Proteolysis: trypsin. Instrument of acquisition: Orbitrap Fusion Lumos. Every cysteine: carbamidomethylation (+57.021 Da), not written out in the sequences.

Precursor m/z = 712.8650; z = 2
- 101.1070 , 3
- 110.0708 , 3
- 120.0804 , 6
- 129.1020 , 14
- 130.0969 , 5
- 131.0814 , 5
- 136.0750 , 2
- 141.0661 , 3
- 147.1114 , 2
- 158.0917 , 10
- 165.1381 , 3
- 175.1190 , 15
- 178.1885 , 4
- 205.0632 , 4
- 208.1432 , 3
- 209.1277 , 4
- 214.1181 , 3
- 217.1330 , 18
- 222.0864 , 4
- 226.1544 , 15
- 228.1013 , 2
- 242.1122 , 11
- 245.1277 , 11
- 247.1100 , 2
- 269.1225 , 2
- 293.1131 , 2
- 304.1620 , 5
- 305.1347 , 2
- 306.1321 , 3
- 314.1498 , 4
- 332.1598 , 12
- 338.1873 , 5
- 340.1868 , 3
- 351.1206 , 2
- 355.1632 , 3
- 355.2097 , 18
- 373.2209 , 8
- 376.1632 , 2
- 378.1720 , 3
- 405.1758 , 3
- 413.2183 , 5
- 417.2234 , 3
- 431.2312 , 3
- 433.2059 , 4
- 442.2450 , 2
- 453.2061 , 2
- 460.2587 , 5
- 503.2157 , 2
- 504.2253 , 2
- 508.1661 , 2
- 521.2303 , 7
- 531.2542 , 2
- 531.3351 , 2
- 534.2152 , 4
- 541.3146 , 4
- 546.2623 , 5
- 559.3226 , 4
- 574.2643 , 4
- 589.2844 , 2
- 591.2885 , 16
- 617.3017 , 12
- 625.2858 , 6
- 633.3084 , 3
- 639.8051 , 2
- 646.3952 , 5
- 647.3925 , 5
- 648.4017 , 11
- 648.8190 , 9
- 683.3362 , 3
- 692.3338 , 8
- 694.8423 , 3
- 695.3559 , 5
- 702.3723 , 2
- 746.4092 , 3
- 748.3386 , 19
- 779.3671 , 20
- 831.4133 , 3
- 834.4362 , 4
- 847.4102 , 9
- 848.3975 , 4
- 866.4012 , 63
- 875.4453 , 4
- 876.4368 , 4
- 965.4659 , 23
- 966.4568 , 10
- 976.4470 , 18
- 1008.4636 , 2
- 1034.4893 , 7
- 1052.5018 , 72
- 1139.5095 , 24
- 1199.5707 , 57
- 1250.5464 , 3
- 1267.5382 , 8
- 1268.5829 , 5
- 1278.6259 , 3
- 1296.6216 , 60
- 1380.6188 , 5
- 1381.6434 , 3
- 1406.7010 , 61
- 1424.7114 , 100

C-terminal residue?
Arginine, written R.

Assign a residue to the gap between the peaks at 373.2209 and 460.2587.
A gap of 87.0378 fits serine (S), residue mass 87.0320.

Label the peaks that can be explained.
- y1, 175.12
- y5, 591.29
- y6, 692.33
- y7, 779.37
- y8, 866.40
- y9, 965.47
- y10, 1052.50
- y11, 1199.57
- y12, 1296.62
- y12++, 648.82
- b2, 226.15
- b3, 373.22
- b4, 460.26
- b5, 559.32
- b8, 834.44
- y1-NH3, 158.09
- y2-NH3, 245.13
- y3-NH3, 376.16
- y5-NH3, 574.26
- y8-H2O, 848.40
- y10-H2O, 1034.49
- y12-H2O, 1278.63
- y12-H2O++, 639.81
- b2-H2O, 208.14
- b2-NH3, 209.13
- b3-H2O, 355.21
- b4-H2O, 442.25
- b5-H2O, 541.31
- b12-NH3++, 617.30
- a1, 101.11
- parent, 1424.71
- int(PFS-H2O), 314.15
- int(PFS), 332.16
- int(PFSV), 431.23
- F immonium, 120.08

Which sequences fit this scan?
KPFSVSSTPTMSR (firm, 99%)